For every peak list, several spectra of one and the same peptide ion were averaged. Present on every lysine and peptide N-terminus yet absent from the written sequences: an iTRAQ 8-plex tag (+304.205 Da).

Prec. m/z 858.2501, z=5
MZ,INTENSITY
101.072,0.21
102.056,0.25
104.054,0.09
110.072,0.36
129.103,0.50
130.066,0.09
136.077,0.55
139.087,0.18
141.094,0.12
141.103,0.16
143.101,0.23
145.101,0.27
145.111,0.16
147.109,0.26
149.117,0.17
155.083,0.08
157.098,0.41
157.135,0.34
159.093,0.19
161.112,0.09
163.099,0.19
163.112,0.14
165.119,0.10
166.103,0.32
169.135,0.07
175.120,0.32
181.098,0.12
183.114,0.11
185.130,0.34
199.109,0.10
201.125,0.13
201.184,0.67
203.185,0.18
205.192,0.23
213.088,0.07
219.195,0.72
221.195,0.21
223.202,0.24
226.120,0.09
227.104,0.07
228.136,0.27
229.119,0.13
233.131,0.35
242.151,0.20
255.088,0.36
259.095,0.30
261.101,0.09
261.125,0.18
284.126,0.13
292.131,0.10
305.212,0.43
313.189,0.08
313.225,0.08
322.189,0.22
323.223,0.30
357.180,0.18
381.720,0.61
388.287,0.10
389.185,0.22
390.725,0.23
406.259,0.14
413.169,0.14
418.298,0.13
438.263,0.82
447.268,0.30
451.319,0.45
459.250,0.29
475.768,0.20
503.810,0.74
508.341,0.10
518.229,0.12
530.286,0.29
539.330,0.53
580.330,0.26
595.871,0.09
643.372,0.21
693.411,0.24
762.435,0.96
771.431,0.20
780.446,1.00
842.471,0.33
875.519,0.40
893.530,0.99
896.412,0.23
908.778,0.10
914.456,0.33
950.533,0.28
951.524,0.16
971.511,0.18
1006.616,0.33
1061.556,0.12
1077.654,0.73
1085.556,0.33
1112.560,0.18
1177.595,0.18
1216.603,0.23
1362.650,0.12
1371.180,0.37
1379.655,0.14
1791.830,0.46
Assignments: imm Q at 101.07, imm E at 102.06, imm M at 104.05, imm H at 110.07, imm Y at 136.08, y1 at 175.12, int(AGV) at 228.14, int(IAG) at 242.15, int(PGE) at 284.13, cleaved tag at 305.21, int(AQL) at 313.19, y2 at 322.19, int(AGVE) at 357.18, int(PYQ) at 389.19, b1 at 406.26, int(PGEE) at 413.17, y3 at 459.25, int(EPYQ) at 518.23, y4 at 530.29, b3 at 580.33, y5 at 643.37, b4 at 693.41, b5-H2O at 762.44, y6 at 771.43, b5 at 780.45, y7 at 842.47, b6-H2O at 875.52, b6 at 893.53, y15²⁺ at 896.41, y20³⁺ at 914.46, int(PYQEK) at 950.53, int(PYQEK) iso1 at 951.52, y8 at 971.51, b7 at 1006.62, b8 at 1077.65, y9 at 1085.56, y16²⁺ at 1112.56, y10 at 1216.60, y20²⁺ at 1371.18, y11 at 1379.66, y15 at 1791.83
Suggested sequence: TSSLSILAIAGVEPYQEKPGEEYMNEAQLAHFR
Probability: 99%
Molecular formula: C177[13C]14H300N48[15N]2O59S; Calculated mass: 4286.2143 Da; Share of listed intensity explained: 48%

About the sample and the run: Derived from Escherichia coli. MS2 fragmentation method: HCD.